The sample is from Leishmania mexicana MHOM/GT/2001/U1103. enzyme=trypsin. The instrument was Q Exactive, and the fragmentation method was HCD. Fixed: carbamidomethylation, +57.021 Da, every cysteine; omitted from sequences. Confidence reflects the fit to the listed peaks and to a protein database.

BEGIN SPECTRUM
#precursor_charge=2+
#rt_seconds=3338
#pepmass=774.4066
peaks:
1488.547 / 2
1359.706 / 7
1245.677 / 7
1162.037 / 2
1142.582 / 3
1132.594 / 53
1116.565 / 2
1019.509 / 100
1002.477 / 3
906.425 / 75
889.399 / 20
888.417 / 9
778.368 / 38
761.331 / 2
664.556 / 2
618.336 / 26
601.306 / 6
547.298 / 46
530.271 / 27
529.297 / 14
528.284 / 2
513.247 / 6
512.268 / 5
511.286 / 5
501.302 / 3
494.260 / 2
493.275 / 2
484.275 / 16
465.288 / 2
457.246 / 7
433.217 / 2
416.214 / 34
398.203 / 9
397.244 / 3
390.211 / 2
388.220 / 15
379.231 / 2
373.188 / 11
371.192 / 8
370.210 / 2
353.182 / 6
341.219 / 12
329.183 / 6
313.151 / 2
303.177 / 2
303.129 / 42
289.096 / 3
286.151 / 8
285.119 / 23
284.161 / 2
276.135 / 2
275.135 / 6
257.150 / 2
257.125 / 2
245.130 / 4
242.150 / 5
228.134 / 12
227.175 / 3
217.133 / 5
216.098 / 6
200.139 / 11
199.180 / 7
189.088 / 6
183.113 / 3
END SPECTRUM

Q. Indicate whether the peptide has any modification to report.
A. No modification to report.

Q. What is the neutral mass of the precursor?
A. 1546.799 Da, from (m/z − 1.00728) × 2.

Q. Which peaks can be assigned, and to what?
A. 303.177: y2 +QR; 547.298: y4 +PF; 618.336: y5 +A; 778.368: y6 +C; 906.425: y7 +Q; 1019.509: y8 +I; 1132.594: y9 +L; 1245.677: y10 +L; 189.088: b2 +ST; 303.129: b3 +N; 416.214: b4 +L; 529.297: b5 +L; 286.151: y2-NH3; 433.217: y3-NH3; 530.271: y4-NH3; 601.306: y5-NH3; 889.399: y7-NH3; 1002.477: y8-NH3; 285.119: b3-H2O; 398.203: b4-H2O; 511.286: b5-H2O; 512.268: b5-NH3; 275.135: a3; 388.220: a4; 501.302: a5; 199.180: internal-LL-CO; 200.139: internal-NL-CO; 216.098: internal-TN; 217.133: internal-PF-CO; 227.175: internal-LL; 228.134: internal-NL; 242.150: internal-IQ; 245.130: internal-PF; 276.135: internal-FQ; 289.096: internal-QC; 329.183: internal-TNL; 341.219: internal-NLL; 373.188: internal-PFQ

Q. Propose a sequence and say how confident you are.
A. STNLLIQCAPFQR
Reliability: almost certain, 99%
Lower-ranked matches: none